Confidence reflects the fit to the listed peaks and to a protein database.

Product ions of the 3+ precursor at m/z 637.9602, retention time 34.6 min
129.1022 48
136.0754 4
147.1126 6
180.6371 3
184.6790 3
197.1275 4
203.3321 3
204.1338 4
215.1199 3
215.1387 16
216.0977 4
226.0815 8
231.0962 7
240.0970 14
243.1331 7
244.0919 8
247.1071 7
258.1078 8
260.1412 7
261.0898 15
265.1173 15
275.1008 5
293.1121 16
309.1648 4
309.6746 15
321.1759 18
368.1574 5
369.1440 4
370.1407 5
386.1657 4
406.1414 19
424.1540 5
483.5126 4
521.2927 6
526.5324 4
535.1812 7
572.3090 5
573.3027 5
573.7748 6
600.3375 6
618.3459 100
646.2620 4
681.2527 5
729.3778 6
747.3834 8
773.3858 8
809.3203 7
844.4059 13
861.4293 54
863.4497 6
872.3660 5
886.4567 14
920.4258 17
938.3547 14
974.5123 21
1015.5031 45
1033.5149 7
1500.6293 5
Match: EYMEQQEINEPSLSSK
Certainty: 99%
Theoretical neutral mass: 1910.8568 Da
Cleavages seen: 10 of 15
From protein: MARVEL domain-containing protein 2 (MARVELD2, Q8N4S9)
Protein positions: 376-391
Species: Homo sapiens
Fragment annotation:
m/z 147.1126: y1
m/z 321.1759: y3
m/z 521.2927: y5
m/z 618.3459: y6
m/z 309.6746: y6^2
m/z 747.3834: y7
m/z 861.4293: y8
m/z 974.5123: y9
m/z 293.1121: b2
m/z 424.1540: b3
m/z 681.2527: b5
m/z 938.3547: b7
m/z 129.1022: y1-H2O
m/z 600.3375: y6-H2O
m/z 729.3778: y7-H2O
m/z 844.4059: y8-NH3
m/z 275.1008: b2-H2O
m/z 406.1414: b3-H2O
m/z 535.1812: b4-H2O
m/z 265.1173: a2
m/z 215.1387: internal EI-CO
m/z 216.0977: internal NE-CO
m/z 226.0815: internal NE-H2O
m/z 240.0970: internal EQ-H2O
m/z 243.1331: internal EI
m/z 244.0919: internal NE
m/z 258.1078: internal EQ
m/z 261.0898: internal ME
m/z 368.1574: internal EQQ-H2O
m/z 386.1657: internal EQQ
m/z 136.0754: Y immonium

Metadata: Species: Homo sapiens. The digest was prepared with trypsin. MS2 fragmentation method: HCD.